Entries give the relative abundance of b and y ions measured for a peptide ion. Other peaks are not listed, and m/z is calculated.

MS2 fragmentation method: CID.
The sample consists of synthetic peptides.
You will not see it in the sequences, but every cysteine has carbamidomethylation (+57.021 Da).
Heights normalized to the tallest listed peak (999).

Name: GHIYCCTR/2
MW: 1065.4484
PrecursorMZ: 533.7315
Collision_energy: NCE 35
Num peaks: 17
175.119 8 y(1)
195.088 448 b(2)
236.121 1 b(4)^2+
276.167 10 y(2)
298.618 1 y(4)^2+
308.172 398 b(3)
380.149 1 y(5)^2+
436.197 61 y(3)
446.676 1 b(7)^2+
471.235 66 b(4)
505.221 81 y(7)^2+
596.228 202 y(4)
631.266 34 b(5)
759.291 999 y(5)
791.296 12 b(6)
872.375 824 y(6)
892.344 19 b(7)

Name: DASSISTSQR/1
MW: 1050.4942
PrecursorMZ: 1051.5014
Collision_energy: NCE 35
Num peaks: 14
303.178 3 y(2)
361.135 1 b(4)
390.210 6 y(3)
474.219 18 b(5)
491.257 15 y(4)
561.251 25 b(6)
578.289 15 y(5)
662.299 1 b(7)
691.373 20 y(6)
749.331 1 b(8)
778.405 20 y(7)
865.437 31 y(8)
877.390 3 b(9)
936.474 999 y(9)

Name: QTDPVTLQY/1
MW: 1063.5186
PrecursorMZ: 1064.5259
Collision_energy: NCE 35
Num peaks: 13
310.140 21 y(2)
345.140 20 b(3)
423.224 16 y(3)
442.193 8 b(4)
524.271 304 y(4)
541.262 154 b(5)
623.340 5 y(5)
642.309 133 b(6)
720.393 929 y(6)
755.393 871 b(7)
835.420 90 y(7)
883.452 999 b(8)
936.467 6 y(8)

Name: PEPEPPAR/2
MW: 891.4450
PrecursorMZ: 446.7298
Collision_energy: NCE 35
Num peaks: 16
175.119 2 y(1)
220.634 7 y(4)^2+
227.103 457 b(2)
246.156 1 y(2)
285.156 2 y(5)^2+
324.155 10 b(3)
333.682 620 y(6)^2+
343.209 3 y(3)
398.203 6 y(7)^2+
440.262 134 y(4)
453.198 10 b(4)
550.251 1 b(5)
569.304 11 y(5)
666.357 999 y(6)
718.341 2 b(7)
795.400 5 y(7)

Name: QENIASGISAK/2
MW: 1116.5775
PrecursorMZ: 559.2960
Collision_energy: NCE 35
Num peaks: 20
218.150 25 y(2)
238.147 1 y(5)^2+
258.108 49 b(2)
305.182 182 y(3)
372.151 23 b(3)
418.266 21 y(4)
430.745 16 y(9)^2+
475.287 182 y(5)
485.235 56 b(4)
495.267 4 y(10)^2+
562.320 4 y(6)
633.357 999 y(7)
643.305 10 b(6)
700.326 3 b(7)
746.441 52 y(8)
813.410 29 b(8)
860.484 140 y(9)
900.442 4 b(9)
971.479 10 b(10)
989.526 7 y(10)

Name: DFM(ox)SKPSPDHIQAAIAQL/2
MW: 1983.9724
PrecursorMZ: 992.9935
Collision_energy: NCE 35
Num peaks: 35
410.138 86 b(3)
444.282 12 y(4)
497.170 129 b(4)
511.218 177 b(9)^2+
515.319 44 y(5)
540.296 25 y(10)^2+
586.356 86 y(6)
625.265 100 b(5)
632.338 54 y(12)^2+
636.290 37 b(11)^2+
700.319 83 b(12)^2+
714.414 242 y(7)
722.318 76 b(6)
735.838 147 b(13)^2+
771.356 291 b(14)^2+
788.428 73 y(15)^2+
809.350 52 b(7)
827.499 531 y(8)
827.898 531 b(15)^2+
863.417 418 b(16)^2+
906.403 169 b(8)
927.446 999 b(17)^2+
935.480 862 y(17)^2+
964.557 730 y(9)
1021.430 59 b(9)
1079.584 19 y(10)
1158.488 37 b(10)
1176.637 27 y(11)
1271.573 175 b(11)
1360.722 208 y(13)
1399.631 87 b(12)
1470.668 31 b(13)
1541.705 110 b(14)
1654.789 49 b(15)
1725.827 10 b(16)

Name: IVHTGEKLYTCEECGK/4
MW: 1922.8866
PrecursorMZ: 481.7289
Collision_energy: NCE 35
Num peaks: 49
147.113 14 y(1)
182.586 6 y(3)^2+
204.134 31 y(2)
213.160 19 b(2)
226.137 9 b(4)^2+
247.107 8 y(4)^2+
254.648 7 b(5)^2+
311.629 16 y(5)^2+
319.169 8 b(6)^2+
350.219 29 b(3)
364.165 117 y(3)
381.545 90 b(10)^3+
383.216 25 b(7)^2+
391.644 73 y(6)^2+
434.889 122 b(11)^3+
439.758 64 b(8)^2+
442.168 41 y(7)^2+
451.266 51 b(4)
472.876 999 y(11)^3+
493.208 235 y(4)
508.288 18 b(5)
521.290 103 b(9)^2+
523.700 17 y(8)^2+
525.566 18 y(13)^3+
571.814 264 b(10)^2+
574.260 32 b(14)^3+
580.242 164 y(9)^2+
593.268 41 b(15)^3+
604.275 292 y(15)^3+
622.250 305 y(5)
637.330 72 b(6)
644.289 150 y(10)^2+
651.829 219 b(11)^2+
708.810 9 y(11)^2+
716.350 89 b(12)^2+
737.321 12 y(12)^2+
765.425 17 b(7)
780.872 26 b(13)^2+
782.281 30 y(6)
787.845 13 y(13)^2+
856.374 2 y(14)^2+
860.887 2 b(14)^2+
878.509 5 b(8)
883.328 1 y(7)
889.398 1 b(15)^2+
905.909 1 y(15)^2+
1041.573 3 b(9)
1046.392 1 y(8)
1142.620 1 b(10)

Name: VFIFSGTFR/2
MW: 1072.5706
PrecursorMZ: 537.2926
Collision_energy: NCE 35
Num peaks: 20
175.119 10 y(1)
240.632 1 y(4)^2+
247.144 560 b(2)
284.148 1 y(5)^2+
322.187 30 y(2)
357.682 1 y(6)^2+
360.228 260 b(3)
414.224 131 y(7)^2+
423.235 38 y(3)
480.257 258 y(4)
487.758 42 y(8)^2+
507.297 121 b(4)
567.289 347 y(5)
594.329 82 b(5)
651.350 23 b(6)
714.357 814 y(6)
752.398 10 b(7)
827.441 999 y(7)
899.466 12 b(8)
974.509 31 y(8)

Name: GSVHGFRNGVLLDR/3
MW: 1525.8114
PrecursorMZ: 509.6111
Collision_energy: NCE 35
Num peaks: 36
145.061 1 b(2)
175.119 116 y(1)
191.098 3 b(4)^2+
219.608 5 b(5)^2+
244.129 25 b(3)
258.661 14 y(4)^2+
290.146 13 y(2)
293.143 4 b(6)^2+
308.195 4 y(5)^2+
336.706 5 y(6)^2+
371.193 28 b(7)^2+
381.188 126 b(4)
403.230 49 y(3)
428.215 11 b(8)^2+
438.210 38 b(5)
456.725 92 b(9)^2+
471.778 30 y(8)^2+
506.260 3 b(10)^2+
516.314 112 y(4)
545.312 115 y(9)^2+
562.802 42 b(11)^2+
573.823 999 y(10)^2+
585.278 13 b(6)
615.382 15 y(5)
619.344 22 b(12)^2+
642.352 690 y(11)^2+
672.404 13 y(6)
676.857 383 b(13)^2+
691.886 35 y(12)^2+
735.402 1 y(13)^2+
741.379 12 b(7)
786.447 16 y(7)
855.422 3 b(8)
912.443 10 b(9)
1011.512 5 b(10)
1124.596 2 b(11)

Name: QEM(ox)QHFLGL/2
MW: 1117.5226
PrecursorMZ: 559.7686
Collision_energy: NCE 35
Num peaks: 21
189.123 393 y(2)
258.108 42 b(2)
302.207 146 y(3)
335.634 7 b(5)^2+
357.700 9 y(6)^2+
405.144 37 b(3)
409.169 180 b(6)^2+
431.218 113 y(7)^2+
449.276 121 y(4)
465.711 999 b(7)^2+
494.221 501 b(8)^2+
495.739 34 y(8)^2+
533.202 64 b(4)
586.335 128 y(5)
670.261 89 b(5)
714.393 65 y(6)
817.330 174 b(6)
861.429 137 y(7)
930.414 154 b(7)
987.435 32 b(8)
990.471 5 y(8)